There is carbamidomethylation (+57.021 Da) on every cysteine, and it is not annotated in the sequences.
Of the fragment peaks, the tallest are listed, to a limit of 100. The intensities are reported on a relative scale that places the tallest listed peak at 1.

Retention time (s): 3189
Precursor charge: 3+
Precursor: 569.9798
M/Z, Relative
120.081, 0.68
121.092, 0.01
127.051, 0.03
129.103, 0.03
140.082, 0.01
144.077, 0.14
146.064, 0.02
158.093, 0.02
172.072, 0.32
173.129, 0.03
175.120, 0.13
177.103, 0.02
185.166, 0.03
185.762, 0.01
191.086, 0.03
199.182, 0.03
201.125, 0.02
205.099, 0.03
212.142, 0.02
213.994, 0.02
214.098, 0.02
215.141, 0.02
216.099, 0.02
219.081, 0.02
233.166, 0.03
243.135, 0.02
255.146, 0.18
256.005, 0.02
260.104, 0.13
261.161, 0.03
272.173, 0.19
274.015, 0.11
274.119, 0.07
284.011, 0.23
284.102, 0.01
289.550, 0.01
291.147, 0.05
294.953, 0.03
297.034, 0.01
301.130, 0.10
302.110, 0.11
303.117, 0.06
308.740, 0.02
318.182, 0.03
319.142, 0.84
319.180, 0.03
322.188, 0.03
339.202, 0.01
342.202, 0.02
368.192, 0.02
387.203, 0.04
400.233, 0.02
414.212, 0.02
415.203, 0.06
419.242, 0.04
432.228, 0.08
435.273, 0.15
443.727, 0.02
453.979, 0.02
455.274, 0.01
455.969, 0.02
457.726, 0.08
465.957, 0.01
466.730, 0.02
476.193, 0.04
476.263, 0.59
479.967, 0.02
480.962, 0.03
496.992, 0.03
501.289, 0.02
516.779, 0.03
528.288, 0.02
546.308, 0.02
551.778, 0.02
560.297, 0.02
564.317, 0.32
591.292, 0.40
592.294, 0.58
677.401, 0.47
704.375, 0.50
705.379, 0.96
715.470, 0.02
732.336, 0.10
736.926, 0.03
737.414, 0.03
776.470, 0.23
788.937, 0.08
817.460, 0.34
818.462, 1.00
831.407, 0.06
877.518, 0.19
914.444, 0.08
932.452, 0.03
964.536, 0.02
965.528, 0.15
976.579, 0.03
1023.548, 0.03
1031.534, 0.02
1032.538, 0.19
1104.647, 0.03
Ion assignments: 175.120 = y1; 322.188 = y2; 435.273 = y3; 564.317 = y4; 677.401 = y5; 339.202 = y5(2+); 776.470 = y6; 877.518 = y7; 976.579 = y8; 1104.647 = y9; 788.937 = y13(2+); 219.081 = b2; 732.336 = b6; 831.407 = b7; 932.452 = b8; 466.730 = b8(2+); 158.093 = y1-NH3; 546.308 = y4-H2O; 914.444 = b8-H2O; 457.726 = b8-H2O(2+); 191.086 = a2; 319.142 = a3; 342.202 = internal VLE; 120.081 = imm F
Possible sequences: {"MSQEKQVTVLELFR": "99%"}
Modified residues: none | Molecular formula: C75H126N20O23S | Calculated mass: 1706.9025 Da | Explained intensity: 32% | Bond coverage: 11 of 13 | Order not shown by the fragments: Q3-K5

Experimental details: The sample was sourced from Homo sapiens. Proteins were digested with trypsin. The experiment used HCD for fragmentation.